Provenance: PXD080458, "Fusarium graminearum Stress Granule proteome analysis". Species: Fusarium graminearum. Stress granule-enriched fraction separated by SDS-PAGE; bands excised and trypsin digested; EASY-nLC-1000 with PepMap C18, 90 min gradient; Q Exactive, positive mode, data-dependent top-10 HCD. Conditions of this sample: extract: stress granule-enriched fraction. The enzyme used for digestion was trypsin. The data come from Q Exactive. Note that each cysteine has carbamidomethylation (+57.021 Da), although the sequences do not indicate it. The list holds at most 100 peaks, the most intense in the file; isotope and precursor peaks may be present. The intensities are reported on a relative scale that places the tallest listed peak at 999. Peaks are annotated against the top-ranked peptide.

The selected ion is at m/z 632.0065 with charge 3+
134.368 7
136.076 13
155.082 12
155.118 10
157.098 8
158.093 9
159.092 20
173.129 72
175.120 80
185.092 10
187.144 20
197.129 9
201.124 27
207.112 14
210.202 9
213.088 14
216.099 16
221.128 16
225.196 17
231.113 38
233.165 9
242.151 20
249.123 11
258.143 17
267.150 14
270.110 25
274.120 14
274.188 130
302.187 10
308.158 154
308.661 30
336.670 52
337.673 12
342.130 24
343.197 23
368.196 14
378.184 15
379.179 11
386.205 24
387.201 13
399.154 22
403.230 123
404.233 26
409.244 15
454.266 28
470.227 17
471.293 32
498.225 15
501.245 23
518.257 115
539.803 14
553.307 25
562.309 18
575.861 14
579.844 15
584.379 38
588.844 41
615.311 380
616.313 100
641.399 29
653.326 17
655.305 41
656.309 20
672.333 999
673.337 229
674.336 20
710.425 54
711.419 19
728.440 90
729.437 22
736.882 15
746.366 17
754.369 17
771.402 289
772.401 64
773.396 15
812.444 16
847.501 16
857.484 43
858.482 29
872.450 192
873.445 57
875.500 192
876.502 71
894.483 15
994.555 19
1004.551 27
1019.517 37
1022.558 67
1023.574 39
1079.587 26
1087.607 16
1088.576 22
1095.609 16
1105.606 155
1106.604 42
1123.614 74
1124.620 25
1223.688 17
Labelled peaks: y1 (175.120) | y2 (274.188) | y3 (403.230) | y4 (518.257) | y5 (615.311) | y5^2 (308.158) | y6 (672.333) | y6^2 (336.670) | y7 (771.402) | y7^2 (386.205) | y8 (872.450) | y9 (1019.517) | b4 (471.293) | b5 (584.379) | b6 (641.399) | b8 (875.500) | b10 (1123.614) | b10^2 (562.309) | y1-NH3 (158.093) | y6-NH3 (655.305) | y7-NH3 (754.369) | b4-NH3 (454.266) | b7-H2O (710.425) | b8-H2O (857.484) | b9-H2O (1004.551) | b10-H2O (1105.606) | b10-H2O^2 (553.307) | a8 (847.501) | internal-GP (155.082) | internal-VG (157.098) | internal-TV-CO (173.129) | internal-PD-CO (185.092) | internal-TV (201.124) | internal-PD (213.088) | internal-FT-CO (221.128) | internal-FT-H2O (231.113) | internal-LQ (242.151) | internal-FT (249.123) | internal-LGS (258.143) | internal-GPD (270.110) | internal-PDE (342.130) | internal-TLQ (343.197) | internal-GPDE (399.154) | y5^2 iso1 (308.661) | y3 iso1 (404.233) | y5 iso1 (616.313) | y6-NH3 iso1 (656.309) | y6 iso1 (673.337) | y6 iso2 (674.336) | y7 iso1 (772.401) | b8-H2O iso1 (858.482) | b8 iso1 (876.502) | b10-H2O iso1 (1106.604) | b10 iso1 (1124.620)
Peptide: KTLQLGSFFTVGPDEVR - 99%
Modifications: none | Molecular formula: C86H136N22O26 | Error: -1.0 ppm | Explained intensity: 83% | Backbone bonds with an ion: 12 of 16 | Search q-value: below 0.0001 | Species: Gibberella zeae | Order not fixed by the main ion series: K1-Q4, S7-F8